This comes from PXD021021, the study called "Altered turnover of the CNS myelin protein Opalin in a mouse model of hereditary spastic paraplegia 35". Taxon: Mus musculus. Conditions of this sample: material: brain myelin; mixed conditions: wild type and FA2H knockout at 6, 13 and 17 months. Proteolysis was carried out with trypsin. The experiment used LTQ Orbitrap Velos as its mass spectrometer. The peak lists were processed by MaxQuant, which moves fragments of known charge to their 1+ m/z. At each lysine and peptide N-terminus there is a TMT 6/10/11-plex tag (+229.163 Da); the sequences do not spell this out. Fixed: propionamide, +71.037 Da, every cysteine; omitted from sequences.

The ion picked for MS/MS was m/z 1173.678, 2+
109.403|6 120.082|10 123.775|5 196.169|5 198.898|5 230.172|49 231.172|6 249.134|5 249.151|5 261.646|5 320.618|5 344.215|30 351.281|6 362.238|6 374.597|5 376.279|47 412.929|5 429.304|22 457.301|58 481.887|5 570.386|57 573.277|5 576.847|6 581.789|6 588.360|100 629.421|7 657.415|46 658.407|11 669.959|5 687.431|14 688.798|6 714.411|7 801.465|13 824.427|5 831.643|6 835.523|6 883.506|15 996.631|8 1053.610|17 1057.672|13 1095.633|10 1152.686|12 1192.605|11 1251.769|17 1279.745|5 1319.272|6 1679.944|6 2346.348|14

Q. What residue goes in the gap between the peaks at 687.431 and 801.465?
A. The step is 114.034; asparagine (N) has residue mass 114.043 and matches it.

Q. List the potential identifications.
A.
- NLISPELGVVFFNVPDK (99%)

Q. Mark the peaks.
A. 120.082 imm. F, 230.172 intact tag, 344.215 b1+, 376.279 y1+, 429.304 a2+, 457.301 b2+, 570.386 b3+, 588.360 y3+, 629.421 a4+, 657.415 b4+, 687.431 y4+, 801.465 y5+, 883.506 b6+, 1053.610 b8+, 1152.686 b9+, 1251.769 b10+, 2346.348 p+

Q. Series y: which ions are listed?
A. y1, y3, y4 and y5.

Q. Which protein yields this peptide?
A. Microtubule-associated protein 1A (Map1a, Q9QYR6), residues 126 to 142.

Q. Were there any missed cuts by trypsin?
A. None.

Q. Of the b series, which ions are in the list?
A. b1, b2, b3, b4, b6, b8, b9 and b10.